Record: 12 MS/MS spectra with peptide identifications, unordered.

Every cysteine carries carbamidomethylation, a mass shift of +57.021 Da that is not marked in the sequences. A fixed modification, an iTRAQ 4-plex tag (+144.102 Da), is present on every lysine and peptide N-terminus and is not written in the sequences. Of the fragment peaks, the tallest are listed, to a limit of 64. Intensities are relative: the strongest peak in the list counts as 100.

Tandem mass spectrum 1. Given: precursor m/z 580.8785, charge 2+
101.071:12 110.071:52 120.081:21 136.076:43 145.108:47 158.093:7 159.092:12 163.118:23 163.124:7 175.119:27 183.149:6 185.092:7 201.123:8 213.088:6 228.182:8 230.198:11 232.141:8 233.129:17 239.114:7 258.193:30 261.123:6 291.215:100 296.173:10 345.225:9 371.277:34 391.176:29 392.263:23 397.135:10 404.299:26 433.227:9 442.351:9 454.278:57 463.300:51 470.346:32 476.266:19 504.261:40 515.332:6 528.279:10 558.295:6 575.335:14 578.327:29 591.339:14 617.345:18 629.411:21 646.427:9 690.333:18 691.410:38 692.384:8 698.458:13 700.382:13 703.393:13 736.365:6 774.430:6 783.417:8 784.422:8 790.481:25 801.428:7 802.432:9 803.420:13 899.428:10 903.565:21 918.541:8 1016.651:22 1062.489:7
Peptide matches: {"LLVLDATK": 0.99}
Backbone bonds with an ion: 7 of 7
Fragment assignments: 291.215 (y1), 392.263 (y2), 463.300 (y3), 578.327 (y4), 691.410 (y5), 790.481 (y6), 903.565 (y7), 258.193 (b1), 371.277 (b2), 470.346 (b3), 698.458 (b5), 230.198 (a1), 442.351 (a3), 145.108 (tag ion)

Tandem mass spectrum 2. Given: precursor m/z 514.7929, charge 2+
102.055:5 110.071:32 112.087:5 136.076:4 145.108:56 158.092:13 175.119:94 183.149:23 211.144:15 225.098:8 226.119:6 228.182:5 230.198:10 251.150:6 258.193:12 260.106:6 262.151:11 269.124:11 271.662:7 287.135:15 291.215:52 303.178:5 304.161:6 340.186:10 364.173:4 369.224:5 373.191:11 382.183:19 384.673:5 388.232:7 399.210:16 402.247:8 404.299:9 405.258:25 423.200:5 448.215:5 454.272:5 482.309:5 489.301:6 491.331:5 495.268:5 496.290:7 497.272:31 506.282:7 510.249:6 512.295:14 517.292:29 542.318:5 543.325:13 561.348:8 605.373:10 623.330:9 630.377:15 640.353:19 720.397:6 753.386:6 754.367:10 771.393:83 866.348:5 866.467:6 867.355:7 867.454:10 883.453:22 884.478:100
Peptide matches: {"IMQIHSR": 0.99}
Backbone bonds with an ion: 6 of 6
Species: Mus musculus
Fragment assignments: 175.119 (y1), 262.151 (y2), 399.210 (y3), 512.295 (y4), 640.353 (y5), 771.393 (y6), 258.193 (b1), 517.292 (b3), 630.377 (b4), 158.092 (y1-NH3), 382.183 (y3-NH3), 495.268 (y4-NH3), 623.330 (y5-NH3), 753.386 (y6-H2O), 754.367 (y6-NH3), 230.198 (a1), 489.301 (a3), 506.282 (parent-NH3²⁺), 225.098 (internal HS), 251.150 (internal IH), 260.106 (internal MQ), 373.191 (internal MQI), 510.249 (internal MQIH), 110.071 (immonium H), 112.087 (immonium R-NH3), 145.108 (tag ion)

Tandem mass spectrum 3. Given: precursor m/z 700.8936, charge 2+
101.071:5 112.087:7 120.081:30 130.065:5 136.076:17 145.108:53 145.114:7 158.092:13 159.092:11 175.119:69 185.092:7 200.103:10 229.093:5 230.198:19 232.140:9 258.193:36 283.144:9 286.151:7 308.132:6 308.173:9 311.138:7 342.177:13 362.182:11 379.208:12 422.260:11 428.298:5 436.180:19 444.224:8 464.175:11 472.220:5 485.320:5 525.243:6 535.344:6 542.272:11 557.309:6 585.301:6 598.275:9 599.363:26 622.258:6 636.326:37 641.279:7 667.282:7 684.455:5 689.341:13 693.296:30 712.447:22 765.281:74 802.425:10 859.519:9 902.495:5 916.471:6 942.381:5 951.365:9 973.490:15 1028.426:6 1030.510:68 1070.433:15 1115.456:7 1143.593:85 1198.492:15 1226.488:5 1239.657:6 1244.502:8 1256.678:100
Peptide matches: {"LLGGNLFYFGR": 0.99}
Backbone bonds with an ion: 10 of 10
Species: Mus musculus
Fragment assignments: 175.119 (y1), 232.140 (y2), 379.208 (y3), 542.272 (y4), 689.341 (y5), 802.425 (y6), 916.471 (y7), 973.490 (y8), 1030.510 (y9), 1143.593 (y10), 258.193 (b1), 428.298 (b3), 485.320 (b4), 599.363 (b5), 712.447 (b6), 859.519 (b7), 158.092 (y1-NH3), 362.182 (y3-NH3), 525.243 (y4-NH3), 230.198 (a1), 684.455 (a6), 229.093 (internal GGN), 283.144 (internal FY-CO), 311.138 (internal FY), 342.177 (internal LGGN), 112.087 (immonium R-NH3), 120.081 (immonium F), 136.076 (immonium Y), 145.108 (tag ion)

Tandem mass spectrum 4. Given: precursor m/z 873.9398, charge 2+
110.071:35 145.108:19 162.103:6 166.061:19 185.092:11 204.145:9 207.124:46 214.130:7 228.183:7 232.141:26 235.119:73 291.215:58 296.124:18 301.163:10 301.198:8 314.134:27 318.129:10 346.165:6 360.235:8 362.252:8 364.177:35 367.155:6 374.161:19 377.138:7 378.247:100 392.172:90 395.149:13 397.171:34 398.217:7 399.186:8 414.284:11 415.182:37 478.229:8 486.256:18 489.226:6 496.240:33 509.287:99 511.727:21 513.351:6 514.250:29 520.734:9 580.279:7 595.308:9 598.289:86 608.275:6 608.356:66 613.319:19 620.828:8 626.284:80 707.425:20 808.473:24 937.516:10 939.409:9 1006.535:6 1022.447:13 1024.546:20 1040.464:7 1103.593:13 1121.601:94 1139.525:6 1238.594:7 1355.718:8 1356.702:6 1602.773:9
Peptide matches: {"SCPHPSETVVMSK": 0.99}
Backbone bonds with an ion: 12 of 12
Species: Mus musculus
Fragment assignments: 291.215 (y1), 378.247 (y2), 509.287 (y3), 608.356 (y4), 707.425 (y5), 808.473 (y6), 937.516 (y7), 1024.546 (y8), 1121.601 (y9), 1355.718 (y11), 232.141 (b1), 392.172 (b2), 489.226 (b3), 626.284 (b4), 939.409 (b7), 1040.464 (b8), 520.734 (b8²⁺), 1139.525 (b9), 1238.594 (b10), 360.235 (y2-H2O), 1006.535 (y8-H2O), 1103.593 (y9-H2O), 620.828 (y10-H2O²⁺), 374.161 (b2-H2O), 608.275 (b4-H2O), 1022.447 (b8-H2O), 511.727 (b8-H2O²⁺), 204.145 (a1), 364.177 (a2), 598.289 (a4), 185.092 (internal PS), 207.124 (internal PH-CO), 235.119 (internal PH), 296.124 (internal PSE-H2O), 314.134 (internal PSE), 318.129 (internal SET), 395.149 (internal CPH), 415.182 (internal PSET), 514.250 (internal PSETV), 613.319 (internal PSETVV), 110.071 (immonium H), 145.108 (tag ion)

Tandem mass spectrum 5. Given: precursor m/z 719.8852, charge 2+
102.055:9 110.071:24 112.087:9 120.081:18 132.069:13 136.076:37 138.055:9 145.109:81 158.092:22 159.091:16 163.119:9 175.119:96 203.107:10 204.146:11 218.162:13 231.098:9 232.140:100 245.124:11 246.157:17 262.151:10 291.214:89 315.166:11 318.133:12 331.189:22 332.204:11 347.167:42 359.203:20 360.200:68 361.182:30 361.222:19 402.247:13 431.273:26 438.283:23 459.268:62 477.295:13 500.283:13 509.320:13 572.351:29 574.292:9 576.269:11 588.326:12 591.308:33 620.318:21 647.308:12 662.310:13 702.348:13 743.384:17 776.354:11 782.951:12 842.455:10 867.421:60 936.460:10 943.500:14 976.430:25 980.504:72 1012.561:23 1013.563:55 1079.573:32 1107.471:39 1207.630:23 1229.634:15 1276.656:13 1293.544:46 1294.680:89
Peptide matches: {"SQVLFETEVSR": 0.99}
Backbone bonds with an ion: 8 of 10
Species: Mus musculus
Fragment assignments: 175.119 (y1), 262.151 (y2), 361.222 (y3), 591.308 (y5), 867.421 (y7), 980.504 (y8), 1079.573 (y9), 1207.630 (y10), 232.140 (b1), 360.200 (b2), 459.268 (b3), 572.351 (b4), 158.092 (y1-NH3), 245.124 (y2-NH3), 702.348 (y6-H2O), 204.146 (a1), 332.204 (a2), 431.273 (a3), 231.098 (internal ET), 102.055 (immonium E), 112.087 (immonium R-NH3), 120.081 (immonium F), 145.109 (tag ion)

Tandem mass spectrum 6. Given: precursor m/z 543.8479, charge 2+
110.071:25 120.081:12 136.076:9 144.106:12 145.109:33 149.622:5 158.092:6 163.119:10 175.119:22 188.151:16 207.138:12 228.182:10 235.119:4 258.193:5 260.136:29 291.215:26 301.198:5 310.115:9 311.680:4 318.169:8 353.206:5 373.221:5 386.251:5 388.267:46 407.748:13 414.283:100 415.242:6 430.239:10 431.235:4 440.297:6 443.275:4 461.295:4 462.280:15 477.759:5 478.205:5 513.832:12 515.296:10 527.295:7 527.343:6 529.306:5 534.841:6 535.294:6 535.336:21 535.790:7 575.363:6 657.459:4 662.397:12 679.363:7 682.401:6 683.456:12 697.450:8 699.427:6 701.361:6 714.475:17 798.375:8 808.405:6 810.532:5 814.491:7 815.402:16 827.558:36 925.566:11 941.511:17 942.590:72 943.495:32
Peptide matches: {"DLGLRPK": 0.90}
Backbone bonds with an ion: 5 of 6
Species: Mus musculus
Fragment assignments: 291.215 (y1), 388.267 (y2), 657.459 (y4), 714.475 (y5), 827.558 (y6), 414.283 (y6²⁺), 260.136 (b1), 373.221 (b2), 430.239 (b3), 699.427 (b5), 527.343 (y3-NH3), 697.450 (y5-NH3), 810.532 (y6-NH3), 682.401 (b5-NH3), 534.841 (parent-H2O²⁺), 535.336 (parent-NH3²⁺), 440.297 (internal LGLR), 145.109 (tag ion)

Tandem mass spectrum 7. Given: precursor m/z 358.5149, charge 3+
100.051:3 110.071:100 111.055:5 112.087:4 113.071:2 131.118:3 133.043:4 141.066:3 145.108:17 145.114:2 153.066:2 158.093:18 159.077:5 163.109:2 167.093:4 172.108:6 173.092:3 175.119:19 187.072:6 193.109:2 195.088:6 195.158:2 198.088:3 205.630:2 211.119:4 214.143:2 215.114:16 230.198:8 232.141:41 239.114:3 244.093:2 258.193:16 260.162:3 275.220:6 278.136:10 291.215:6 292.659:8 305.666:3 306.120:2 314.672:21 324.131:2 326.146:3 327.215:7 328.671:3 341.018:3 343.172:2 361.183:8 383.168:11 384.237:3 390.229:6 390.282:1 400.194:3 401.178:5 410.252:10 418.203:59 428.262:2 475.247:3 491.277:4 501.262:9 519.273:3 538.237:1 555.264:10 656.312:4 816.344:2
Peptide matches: {"LCTHGEGR": 0.99}
Backbone bonds with an ion: 7 of 7
Species: Mus musculus
Fragment assignments: 175.119 (y1), 232.141 (y2), 361.183 (y3), 418.203 (y4), 555.264 (y5), 278.136 (y5²⁺), 656.312 (y6), 816.344 (y7), 258.193 (b1), 519.273 (b3), 328.671 (b4²⁺), 158.093 (y1-NH3), 215.114 (y2-NH3), 343.172 (y3-H2O), 400.194 (y4-H2O), 401.178 (y4-NH3), 538.237 (y5-NH3), 501.262 (b3-H2O), 230.198 (a1), 390.229 (a2), 491.277 (a3), 159.077 (internal GE-CO), 167.093 (internal HG-CO), 187.072 (internal GE), 195.088 (internal HG), 211.119 (internal TH-CO), 239.114 (internal TH), 244.093 (internal GEG), 306.120 (internal HGE-H2O), 324.131 (internal HGE), 110.071 (immonium H), 112.087 (immonium R-NH3), 133.043 (immonium C(cam)), 145.108 (tag ion)

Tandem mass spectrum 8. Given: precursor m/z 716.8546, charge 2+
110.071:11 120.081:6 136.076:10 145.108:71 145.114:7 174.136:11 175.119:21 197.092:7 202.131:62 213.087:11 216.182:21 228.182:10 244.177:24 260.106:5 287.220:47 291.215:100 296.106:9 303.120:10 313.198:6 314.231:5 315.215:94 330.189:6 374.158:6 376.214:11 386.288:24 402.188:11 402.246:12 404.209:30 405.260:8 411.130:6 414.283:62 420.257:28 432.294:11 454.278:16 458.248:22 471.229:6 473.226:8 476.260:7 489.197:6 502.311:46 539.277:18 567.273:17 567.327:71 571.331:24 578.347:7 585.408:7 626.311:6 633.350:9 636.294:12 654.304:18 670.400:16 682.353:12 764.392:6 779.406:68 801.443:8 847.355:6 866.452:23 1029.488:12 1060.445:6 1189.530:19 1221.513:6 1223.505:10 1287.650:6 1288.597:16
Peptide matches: {"VCYSPDFEK": 0.99}
Backbone bonds with an ion: 8 of 8
Fragment assignments: 291.215 (y1), 420.257 (y2), 567.327 (y3), 682.353 (y4), 779.406 (y5), 1189.530 (y8), 244.177 (b1), 404.209 (b2), 567.273 (b3), 654.304 (b4), 402.246 (y2-H2O), 636.294 (b4-H2O), 216.182 (a1), 376.214 (a2), 539.277 (a3), 626.311 (a4), 411.130 (internal CYS), 489.197 (internal PDFE), 120.081 (immonium F), 136.076 (immonium Y), 145.108 (tag ion)

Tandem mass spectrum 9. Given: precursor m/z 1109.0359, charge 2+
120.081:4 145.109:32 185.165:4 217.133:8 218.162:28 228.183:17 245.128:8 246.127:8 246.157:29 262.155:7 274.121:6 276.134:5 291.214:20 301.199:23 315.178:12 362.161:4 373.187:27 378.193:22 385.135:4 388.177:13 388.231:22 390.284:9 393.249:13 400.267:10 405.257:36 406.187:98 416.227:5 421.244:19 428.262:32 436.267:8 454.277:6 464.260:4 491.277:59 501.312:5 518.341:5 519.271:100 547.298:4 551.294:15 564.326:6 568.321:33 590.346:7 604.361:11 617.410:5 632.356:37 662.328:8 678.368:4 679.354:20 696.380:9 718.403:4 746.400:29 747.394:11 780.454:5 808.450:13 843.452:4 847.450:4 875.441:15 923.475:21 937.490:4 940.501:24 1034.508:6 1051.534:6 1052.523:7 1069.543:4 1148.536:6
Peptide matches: {"TCLLNETGDEPFQYKN": 0.99}
Backbone bonds with an ion: 12 of 15
Fragment assignments: 405.257 (y2), 568.321 (y3), 696.380 (y4), 843.452 (y5), 940.501 (y6), 1069.543 (y7), 246.157 (b1), 406.187 (b2), 519.271 (b3), 632.356 (b4), 746.400 (b5), 875.441 (b6), 1148.536 (b9), 388.231 (y2-NH3), 551.294 (y3-NH3), 678.368 (y4-H2O), 679.354 (y4-NH3), 923.475 (y6-NH3), 1051.534 (y7-H2O), 1052.523 (y7-NH3), 388.177 (b2-H2O), 1034.508 (b15-NH3²⁺), 218.162 (a1), 378.193 (a2), 491.277 (a3), 604.361 (a4), 718.403 (a5), 847.450 (a6), 217.133 (internal PF-CO), 245.128 (internal PF), 246.127 (internal CL-CO), 274.121 (internal CL), 276.134 (internal FQ), 373.187 (internal PFQ), 436.267 (internal YK), 564.326 (internal QYK), 808.450 (internal PFQYK), 120.081 (immonium F), 145.109 (tag ion)

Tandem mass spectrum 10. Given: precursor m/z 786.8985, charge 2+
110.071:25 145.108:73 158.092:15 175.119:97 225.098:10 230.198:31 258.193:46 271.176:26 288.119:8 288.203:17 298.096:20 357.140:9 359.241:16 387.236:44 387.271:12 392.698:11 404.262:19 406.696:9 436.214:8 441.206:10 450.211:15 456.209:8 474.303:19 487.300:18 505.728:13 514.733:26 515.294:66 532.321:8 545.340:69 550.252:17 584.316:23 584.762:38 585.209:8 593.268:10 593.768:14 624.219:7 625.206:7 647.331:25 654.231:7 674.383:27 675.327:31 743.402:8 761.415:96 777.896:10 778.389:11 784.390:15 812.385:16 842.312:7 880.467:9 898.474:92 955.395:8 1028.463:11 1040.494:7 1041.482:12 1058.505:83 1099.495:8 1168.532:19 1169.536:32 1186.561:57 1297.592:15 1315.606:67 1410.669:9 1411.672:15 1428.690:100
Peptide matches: {"LEQCHSEASVLR": 0.99}
Backbone bonds with an ion: 11 of 11
Species: Mus musculus
Fragment assignments: 175.119 (y1), 288.203 (y2), 387.271 (y3), 474.303 (y4), 545.340 (y5), 674.383 (y6), 761.415 (y7), 898.474 (y8), 1058.505 (y9), 1186.561 (y10), 1315.606 (y11), 258.193 (b1), 387.236 (b2), 515.294 (b3), 675.327 (b4), 812.385 (b5), 450.211 (b6²⁺), 1028.463 (b7), 514.733 (b7²⁺), 1099.495 (b8), 550.252 (b8²⁺), 593.768 (b9²⁺), 158.092 (y1-NH3), 271.176 (y2-NH3), 743.402 (y7-H2O), 880.467 (y8-H2O), 1040.494 (y9-H2O), 1041.482 (y9-NH3), 1169.536 (y10-NH3), 1297.592 (y11-H2O), 441.206 (b6-H2O²⁺), 505.728 (b7-H2O²⁺), 584.762 (b9-H2O²⁺), 230.198 (a1), 359.241 (a2), 487.300 (a3), 647.331 (a4), 784.390 (a5), 777.896 (parent-H2O²⁺), 778.389 (parent-NH3²⁺), 225.098 (internal HS), 288.119 (internal SEA), 298.096 (internal CH), 110.071 (immonium H), 145.108 (tag ion)

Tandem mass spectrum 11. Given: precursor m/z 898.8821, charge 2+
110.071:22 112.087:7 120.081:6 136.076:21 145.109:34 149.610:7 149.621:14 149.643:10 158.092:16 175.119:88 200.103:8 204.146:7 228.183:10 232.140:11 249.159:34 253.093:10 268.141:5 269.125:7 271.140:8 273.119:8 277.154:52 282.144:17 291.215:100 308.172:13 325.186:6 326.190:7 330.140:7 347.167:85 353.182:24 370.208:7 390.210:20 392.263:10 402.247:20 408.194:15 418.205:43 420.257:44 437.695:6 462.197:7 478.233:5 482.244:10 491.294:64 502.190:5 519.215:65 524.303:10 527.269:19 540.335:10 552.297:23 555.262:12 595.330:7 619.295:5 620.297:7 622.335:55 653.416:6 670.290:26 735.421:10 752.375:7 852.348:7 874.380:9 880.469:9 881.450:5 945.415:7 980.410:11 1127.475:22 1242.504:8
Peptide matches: {"SGEHDFGAAFDGDGDR": 0.99}
Backbone bonds with an ion: 11 of 15
Species: Mus musculus
Fragment assignments: 175.119 (y1), 347.167 (y3), 462.197 (y4), 519.215 (y5), 852.348 (y8), 980.410 (y10), 1127.475 (y11), 1242.504 (y12), 232.140 (b1), 418.205 (b3), 555.262 (b4), 670.290 (b5), 874.380 (b7), 945.415 (b8), 158.092 (y1-NH3), 273.119 (y2-NH3), 330.140 (y3-NH3), 502.190 (y5-NH3), 204.146 (a1), 390.210 (a3), 527.269 (a4), 200.103 (internal GAA), 110.071 (immonium H), 112.087 (immonium R-NH3), 120.081 (immonium F), 145.109 (tag ion)

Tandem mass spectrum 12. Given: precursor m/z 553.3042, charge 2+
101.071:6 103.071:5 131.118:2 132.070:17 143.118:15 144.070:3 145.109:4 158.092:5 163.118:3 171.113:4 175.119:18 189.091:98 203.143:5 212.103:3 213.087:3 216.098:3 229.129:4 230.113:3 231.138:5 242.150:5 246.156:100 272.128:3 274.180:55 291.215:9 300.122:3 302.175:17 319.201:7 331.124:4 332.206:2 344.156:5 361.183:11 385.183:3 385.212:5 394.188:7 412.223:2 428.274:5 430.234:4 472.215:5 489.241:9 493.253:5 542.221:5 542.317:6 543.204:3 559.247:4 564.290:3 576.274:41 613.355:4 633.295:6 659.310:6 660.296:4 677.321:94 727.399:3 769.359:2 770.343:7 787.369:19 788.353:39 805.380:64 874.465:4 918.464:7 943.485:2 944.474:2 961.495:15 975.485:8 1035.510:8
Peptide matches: {"SFNAGGHK": 0.90}
Backbone bonds with an ion: 6 of 7
Species: Mus musculus
Fragment assignments: 291.215 (y1), 428.274 (y2), 542.317 (y4), 613.355 (y5), 727.399 (y6), 874.465 (y7), 493.253 (b3), 564.290 (b4), 145.109 (tag ion)

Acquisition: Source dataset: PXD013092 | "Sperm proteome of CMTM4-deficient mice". Sample from Mus musculus. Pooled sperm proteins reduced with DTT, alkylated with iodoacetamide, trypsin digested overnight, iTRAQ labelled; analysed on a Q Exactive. Digestion enzyme: trypsin. Acquisition instrument: Q Exactive.